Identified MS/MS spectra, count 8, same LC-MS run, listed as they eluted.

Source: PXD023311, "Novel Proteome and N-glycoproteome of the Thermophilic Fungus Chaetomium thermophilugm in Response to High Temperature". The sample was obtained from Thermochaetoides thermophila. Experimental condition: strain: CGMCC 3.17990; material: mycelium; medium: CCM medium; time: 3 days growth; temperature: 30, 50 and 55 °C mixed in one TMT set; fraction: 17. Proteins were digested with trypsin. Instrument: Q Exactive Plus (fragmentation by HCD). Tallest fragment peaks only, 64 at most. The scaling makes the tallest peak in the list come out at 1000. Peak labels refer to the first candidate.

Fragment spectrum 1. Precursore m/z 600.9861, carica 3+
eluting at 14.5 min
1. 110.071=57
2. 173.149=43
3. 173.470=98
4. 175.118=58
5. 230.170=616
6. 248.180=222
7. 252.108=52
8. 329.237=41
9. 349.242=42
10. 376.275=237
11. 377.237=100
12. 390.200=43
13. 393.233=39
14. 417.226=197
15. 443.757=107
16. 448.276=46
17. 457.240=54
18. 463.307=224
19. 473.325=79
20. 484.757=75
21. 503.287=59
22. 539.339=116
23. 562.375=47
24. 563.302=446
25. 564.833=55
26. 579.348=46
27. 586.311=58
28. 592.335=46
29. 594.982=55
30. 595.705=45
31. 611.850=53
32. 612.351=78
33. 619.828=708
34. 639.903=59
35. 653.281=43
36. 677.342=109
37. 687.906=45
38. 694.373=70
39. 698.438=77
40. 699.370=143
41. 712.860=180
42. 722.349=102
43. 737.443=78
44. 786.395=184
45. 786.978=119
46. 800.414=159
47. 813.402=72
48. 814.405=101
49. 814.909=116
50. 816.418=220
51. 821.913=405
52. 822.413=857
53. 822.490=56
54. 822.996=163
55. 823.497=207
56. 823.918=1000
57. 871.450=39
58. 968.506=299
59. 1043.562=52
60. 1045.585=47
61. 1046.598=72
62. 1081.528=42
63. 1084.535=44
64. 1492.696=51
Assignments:
intact tag 230.170
a1 349.242
y1 376.275
b1 377.237
b6++ 417.226
b2 448.276
b7-NH3++ 457.240
y6++ 484.757
y2 539.339
b3 563.302
prec-H2O+++ 594.982
y9++ 619.828
b5 677.342
y3 699.370
y11++ 712.860
y4 800.414
b6-NH3 816.418
y5 871.450
y6 968.506
Rank 1: [TMT6plex]-FAN[Deamidated]GGRPATC[Carbamidomethyl]YK[TMT6plex] (99%)
PTMs: a TMT 6/10/11-plex tag on the N-terminus, deamidation on N3, carbamidomethylation on C10 and a TMT 6/10/11-plex tag on K12
Formula: C74[13C]8H127N19[15N]2O22S
Theoretical neutral mass: 1799.9394 Da
Error: -1.6 ppm
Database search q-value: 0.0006
Residues whose order the peaks leave open: none

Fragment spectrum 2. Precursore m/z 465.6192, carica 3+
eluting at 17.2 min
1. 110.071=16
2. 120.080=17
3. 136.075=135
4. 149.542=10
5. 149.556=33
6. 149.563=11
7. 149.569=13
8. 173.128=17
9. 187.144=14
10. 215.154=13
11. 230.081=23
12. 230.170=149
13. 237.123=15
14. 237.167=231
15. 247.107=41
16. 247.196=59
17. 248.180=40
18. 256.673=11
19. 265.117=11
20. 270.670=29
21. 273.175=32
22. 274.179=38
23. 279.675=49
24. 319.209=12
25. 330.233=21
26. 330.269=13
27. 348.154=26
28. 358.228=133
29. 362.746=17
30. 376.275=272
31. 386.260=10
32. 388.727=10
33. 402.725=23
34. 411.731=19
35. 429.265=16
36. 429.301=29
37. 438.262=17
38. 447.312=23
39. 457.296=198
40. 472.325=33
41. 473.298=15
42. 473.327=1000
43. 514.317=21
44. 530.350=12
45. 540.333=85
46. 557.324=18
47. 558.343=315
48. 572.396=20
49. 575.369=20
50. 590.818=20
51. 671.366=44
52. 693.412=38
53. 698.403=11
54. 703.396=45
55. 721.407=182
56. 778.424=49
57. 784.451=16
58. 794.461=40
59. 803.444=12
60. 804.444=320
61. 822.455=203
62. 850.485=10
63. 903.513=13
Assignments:
Imm-Y 136.075
intact tag 230.170
internal TY-CO 237.123
y2++ 237.167
internal TY-H2O 247.107
internal TY 265.117
a1 330.233
b1 358.228
y1 376.275
a2 429.301
b2 457.296
y2 473.327
a3 530.350
b3-H2O 540.333
b3 558.343
y3 572.396
a4 693.412
b4-H2O 703.396
b4 721.407
a5 794.461
b5-H2O 804.444
b5 822.455
b6-H2O 903.513
Rank 1: [TMT6plex]-QVTYTVPK[TMT6plex] as its M+1 isotope (99%)
PTMs: a TMT 6/10/11-plex tag on the N-terminus and a TMT 6/10/11-plex tag on K8
Formula: C59[13C]8H110N12[15N]2O17
Theoretical neutral mass: 1392.8382 Da
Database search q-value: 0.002
Residues whose order the peaks leave open: none

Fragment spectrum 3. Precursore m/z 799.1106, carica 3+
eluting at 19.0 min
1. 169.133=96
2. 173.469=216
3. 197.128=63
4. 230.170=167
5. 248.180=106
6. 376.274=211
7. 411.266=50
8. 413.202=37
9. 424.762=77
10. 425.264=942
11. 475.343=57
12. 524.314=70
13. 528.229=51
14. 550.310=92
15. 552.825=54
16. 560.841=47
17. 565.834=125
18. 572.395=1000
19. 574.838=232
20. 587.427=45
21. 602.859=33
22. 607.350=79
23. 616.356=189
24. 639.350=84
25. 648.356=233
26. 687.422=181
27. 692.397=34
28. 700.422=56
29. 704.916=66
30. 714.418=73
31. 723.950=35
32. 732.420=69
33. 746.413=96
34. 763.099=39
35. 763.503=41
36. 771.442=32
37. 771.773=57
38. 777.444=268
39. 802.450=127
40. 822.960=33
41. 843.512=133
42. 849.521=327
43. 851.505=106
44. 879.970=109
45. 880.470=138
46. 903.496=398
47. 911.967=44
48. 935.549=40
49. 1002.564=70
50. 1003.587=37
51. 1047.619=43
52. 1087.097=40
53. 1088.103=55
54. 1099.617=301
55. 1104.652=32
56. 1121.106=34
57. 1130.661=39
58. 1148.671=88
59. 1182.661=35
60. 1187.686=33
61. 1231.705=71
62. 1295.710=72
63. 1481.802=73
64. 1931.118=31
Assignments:
internal PV-CO 169.133
internal PV 197.128
intact tag 230.170
y1 376.274
internal PVTD 413.202
b3++ 425.264
y2 475.343
b5++ 524.314
internal PVTDD 528.229
y8++ 550.310
b6-H2O++ 565.834
y3 572.395
b6++ 574.838
b1 587.427
b7-H2O++ 639.350
b7++ 648.356
y4 687.422
b9++ 746.413
prec-CH4SO+++ 777.444
y5 802.450
b3 849.521
y6 903.496
b12++ 911.967
y7 1002.564
b5 1047.619
y8 1099.617
b6-H2O 1130.661
b6 1148.671
y9-CH4SO 1182.661
b7-CH4SO 1231.705
b7 1295.710
y12-CH4SO 1481.802
Rank 1: [TMT6plex]-K[TMT6plex]FDPTTM[Oxidation]PVTDDPVK[TMT6plex] as its M+1 isotope (99%)
PTMs: a TMT 6/10/11-plex tag on the N-terminus, a TMT 6/10/11-plex tag on K1, oxidation on M7 and a TMT 6/10/11-plex tag on K15
Formula: C99[13C]12H179N20[15N]3O32S
Theoretical neutral mass: 2393.3121 Da
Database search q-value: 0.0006
Residues whose order the peaks leave open: F2-D3, P4-T5

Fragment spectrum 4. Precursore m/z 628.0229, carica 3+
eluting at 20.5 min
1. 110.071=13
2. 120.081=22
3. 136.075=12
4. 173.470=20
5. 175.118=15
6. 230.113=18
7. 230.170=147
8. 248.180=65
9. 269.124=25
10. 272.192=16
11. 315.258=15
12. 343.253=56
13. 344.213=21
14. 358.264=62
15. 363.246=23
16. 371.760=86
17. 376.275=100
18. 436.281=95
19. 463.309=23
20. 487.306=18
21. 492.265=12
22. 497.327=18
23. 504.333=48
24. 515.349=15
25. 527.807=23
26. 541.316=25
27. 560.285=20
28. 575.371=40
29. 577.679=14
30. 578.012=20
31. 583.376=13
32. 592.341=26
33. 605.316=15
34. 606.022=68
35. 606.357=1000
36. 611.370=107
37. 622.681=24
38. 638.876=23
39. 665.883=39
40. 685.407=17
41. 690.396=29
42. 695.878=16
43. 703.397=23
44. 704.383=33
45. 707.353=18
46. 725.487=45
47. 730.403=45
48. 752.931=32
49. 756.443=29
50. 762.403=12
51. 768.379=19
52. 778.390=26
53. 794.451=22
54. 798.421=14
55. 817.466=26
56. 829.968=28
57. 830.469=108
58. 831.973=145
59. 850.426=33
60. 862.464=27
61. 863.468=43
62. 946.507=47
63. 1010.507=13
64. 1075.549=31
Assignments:
Imm-Y 136.075
intact tag 230.170
y1-H2O 358.264
y4-NH3++ 363.246
y4++ 371.760
y1 376.275
y5++ 436.281
y2-NH3 515.349
b3-CH4SO 541.316
b3 605.316
prec-CH4SO+++ 606.357
y8++ 638.876
y9++ 703.397
b4-CH4SO 704.383
y4-NH3 725.487
y10++ 752.931
b4 768.379
b5-CH4SO 817.466
b6-CH4SO 946.507
b6 1010.507
b7-CH4SO 1075.549
Rank 1: [TMT6plex]-M[Oxidation]VEYLEEPLRK[TMT6plex] as its M+1 isotope (99%)
PTMs: a TMT 6/10/11-plex tag on the N-terminus, oxidation on M1 and a TMT 6/10/11-plex tag on K11
Formula: C79[13C]8H143N17[15N]2O24S
Theoretical neutral mass: 1880.0483 Da
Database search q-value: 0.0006
Residues whose order the peaks leave open: L5-E6, P8-R10

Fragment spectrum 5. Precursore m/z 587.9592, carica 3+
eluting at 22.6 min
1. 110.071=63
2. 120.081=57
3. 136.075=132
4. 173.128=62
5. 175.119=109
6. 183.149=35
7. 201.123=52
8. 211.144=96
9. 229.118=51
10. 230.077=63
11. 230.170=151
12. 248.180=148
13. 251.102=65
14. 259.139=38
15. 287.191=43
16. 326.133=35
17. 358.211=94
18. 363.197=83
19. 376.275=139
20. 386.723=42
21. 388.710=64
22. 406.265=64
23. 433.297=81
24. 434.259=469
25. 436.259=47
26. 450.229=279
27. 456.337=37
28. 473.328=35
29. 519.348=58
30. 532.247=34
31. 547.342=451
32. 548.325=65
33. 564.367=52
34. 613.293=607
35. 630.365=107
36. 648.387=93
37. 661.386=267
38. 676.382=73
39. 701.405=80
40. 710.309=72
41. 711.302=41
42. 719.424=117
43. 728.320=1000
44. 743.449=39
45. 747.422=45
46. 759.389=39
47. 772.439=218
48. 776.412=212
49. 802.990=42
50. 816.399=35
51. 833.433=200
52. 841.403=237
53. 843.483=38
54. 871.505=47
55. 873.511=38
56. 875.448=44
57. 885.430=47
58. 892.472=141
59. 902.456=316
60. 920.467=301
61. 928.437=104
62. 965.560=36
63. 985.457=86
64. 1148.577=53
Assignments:
Imm-F 120.081
Imm-Y 136.075
internal SI-CO 173.128
y1 175.119
internal SI 201.123
internal ID 229.118
internal ND 230.077
intact tag 230.170
internal YS 251.102
y2-NH3 259.139
b1 287.191
y3 363.197
a2 406.265
b2 434.259
y4 450.229
a3 519.348
b3 547.342
y5 613.293
b4 661.386
y6-H2O 710.309
y6 728.320
b5-NH3 759.389
b5 776.412
b6-NH3 816.399
b6 833.433
y7 841.403
a7 892.472
b7-H2O 902.456
b7 920.467
y8 928.437
y9 985.457
b9 1148.577
Rank 1: [TMT6plex]-GFLNDGSIDYSSTR as its M+1 isotope (99%)
PTMs: a TMT 6/10/11-plex tag on the N-terminus
Formula: C73[13C]4H118N19[15N]O27
Theoretical neutral mass: 1759.8580 Da
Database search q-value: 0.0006
Residues whose order the peaks leave open: S12-T13

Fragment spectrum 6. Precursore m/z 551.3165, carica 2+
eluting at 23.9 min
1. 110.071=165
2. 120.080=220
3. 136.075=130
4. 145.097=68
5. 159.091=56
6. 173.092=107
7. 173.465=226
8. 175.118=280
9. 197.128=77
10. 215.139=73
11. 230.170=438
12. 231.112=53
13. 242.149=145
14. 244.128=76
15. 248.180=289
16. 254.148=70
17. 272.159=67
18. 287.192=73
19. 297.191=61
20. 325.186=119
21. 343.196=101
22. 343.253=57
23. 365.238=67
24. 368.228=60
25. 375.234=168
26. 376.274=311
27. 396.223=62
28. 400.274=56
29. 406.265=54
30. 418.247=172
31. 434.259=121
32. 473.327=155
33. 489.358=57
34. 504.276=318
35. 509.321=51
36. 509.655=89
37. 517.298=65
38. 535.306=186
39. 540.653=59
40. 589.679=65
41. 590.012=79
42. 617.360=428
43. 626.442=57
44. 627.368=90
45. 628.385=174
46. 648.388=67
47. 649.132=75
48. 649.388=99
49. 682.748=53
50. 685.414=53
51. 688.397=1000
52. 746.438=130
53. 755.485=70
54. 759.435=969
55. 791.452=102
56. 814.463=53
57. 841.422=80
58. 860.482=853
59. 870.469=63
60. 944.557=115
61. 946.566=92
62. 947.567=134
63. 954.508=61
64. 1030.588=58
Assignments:
internal TA-CO 145.097
internal TA 173.092
y1 175.118
internal LT-H2O 197.128
internal LT 215.139
b3 242.149
internal TAA 244.128
internal GLT-H2O 254.148
internal GLT 272.159
b4-H2O 325.186
b4 343.196
y3 375.234
b5-H2O 396.223
y4 504.276
y5 617.360
y6 688.397
y7 759.435
y8 860.482
y10 1030.588
Rank 1: AGLTAAIESLR (99%)
PTMs: none
Formula: C47H84N14O16
Theoretical neutral mass: 1100.6190 Da
Error: -0.5 ppm
Residues whose order the peaks leave open: G2-L3, S9-L10

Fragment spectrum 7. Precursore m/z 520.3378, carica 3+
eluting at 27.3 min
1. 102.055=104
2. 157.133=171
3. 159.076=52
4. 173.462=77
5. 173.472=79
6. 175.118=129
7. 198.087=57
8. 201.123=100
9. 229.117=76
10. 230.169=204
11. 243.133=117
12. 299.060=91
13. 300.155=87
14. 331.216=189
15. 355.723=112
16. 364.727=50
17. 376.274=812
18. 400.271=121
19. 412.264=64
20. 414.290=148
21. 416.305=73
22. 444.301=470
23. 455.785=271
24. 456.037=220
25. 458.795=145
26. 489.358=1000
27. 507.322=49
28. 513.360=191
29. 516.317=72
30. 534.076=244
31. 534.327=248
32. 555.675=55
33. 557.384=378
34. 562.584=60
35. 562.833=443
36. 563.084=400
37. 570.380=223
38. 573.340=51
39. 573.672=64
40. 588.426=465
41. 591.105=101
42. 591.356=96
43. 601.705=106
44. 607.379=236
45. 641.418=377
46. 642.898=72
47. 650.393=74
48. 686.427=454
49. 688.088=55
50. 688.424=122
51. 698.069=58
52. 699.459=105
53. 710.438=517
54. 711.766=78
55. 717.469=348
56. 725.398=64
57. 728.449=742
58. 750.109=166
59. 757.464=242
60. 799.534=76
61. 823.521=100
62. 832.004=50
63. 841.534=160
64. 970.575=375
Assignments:
Imm-E 102.055
internal AS 159.076
internal SL 201.123
internal EV 229.117
intact tag 230.169
internal LE 243.133
y1 376.274
b2 414.290
y2 489.358
b3 513.360
b4 570.380
y3 588.426
b5 641.418
y4-H2O 699.459
b6-H2O 710.438
y4 717.469
b6 728.449
b7-H2O 823.521
b7 841.534
b8 970.575
Rank 1: [TMT6plex]-AIVGASLEVIK[TMT6plex] as its M+1 isotope (99%)
PTMs: a TMT 6/10/11-plex tag on the N-terminus and a TMT 6/10/11-plex tag on K11
Formula: C66[13C]8H130N14[15N]2O19
Theoretical neutral mass: 1556.9907 Da
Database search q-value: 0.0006
Residues whose order the peaks leave open: A1-I2

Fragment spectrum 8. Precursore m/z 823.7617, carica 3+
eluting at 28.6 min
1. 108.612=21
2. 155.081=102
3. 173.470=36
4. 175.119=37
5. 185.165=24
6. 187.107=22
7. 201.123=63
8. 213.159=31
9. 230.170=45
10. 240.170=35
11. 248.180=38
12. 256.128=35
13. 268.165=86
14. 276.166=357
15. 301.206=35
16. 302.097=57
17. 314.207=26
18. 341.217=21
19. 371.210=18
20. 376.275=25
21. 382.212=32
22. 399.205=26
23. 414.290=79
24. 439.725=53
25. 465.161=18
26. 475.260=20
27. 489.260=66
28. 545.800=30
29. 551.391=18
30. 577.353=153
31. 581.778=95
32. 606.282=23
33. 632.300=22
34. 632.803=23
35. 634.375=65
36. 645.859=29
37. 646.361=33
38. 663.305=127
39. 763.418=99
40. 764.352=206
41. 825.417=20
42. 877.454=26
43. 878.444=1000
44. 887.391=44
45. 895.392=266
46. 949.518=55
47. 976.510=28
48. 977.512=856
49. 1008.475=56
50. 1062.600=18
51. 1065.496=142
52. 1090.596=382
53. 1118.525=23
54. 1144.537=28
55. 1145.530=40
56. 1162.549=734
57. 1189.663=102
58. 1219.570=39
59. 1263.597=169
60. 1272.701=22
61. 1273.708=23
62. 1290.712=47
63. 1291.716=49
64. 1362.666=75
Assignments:
y1 175.119
internal VI-CO 185.165
internal VT 201.123
internal VI 213.159
intact tag 230.170
y2 276.166
b1 301.206
internal GED 302.097
internal IVT 314.207
b2 414.290
internal YGED 465.161
b3 577.353
y5 606.282
b4 634.375
y6 663.305
b5 763.418
y7 764.352
b6 878.444
y8 895.392
a7 949.518
b7 977.512
y9 1008.475
a8 1062.600
y10 1065.496
b8 1090.596
b9 1189.663
b10-H2O 1272.701
b10-H2O 13C 1273.708
b10 1290.712
b10 13C 1291.716
Rank 1: [TMT6plex]-ALYGEDVIVTP[Oxidation]GIMTGNTDTR as its M+1 isotope (90%)
PTMs: a TMT 6/10/11-plex tag on the N-terminus and oxidation on P11
Formula: C103[13C]4H175N26[15N]O37S
Theoretical neutral mass: 2467.2467 Da
Residues whose order the peaks leave open: N17-D19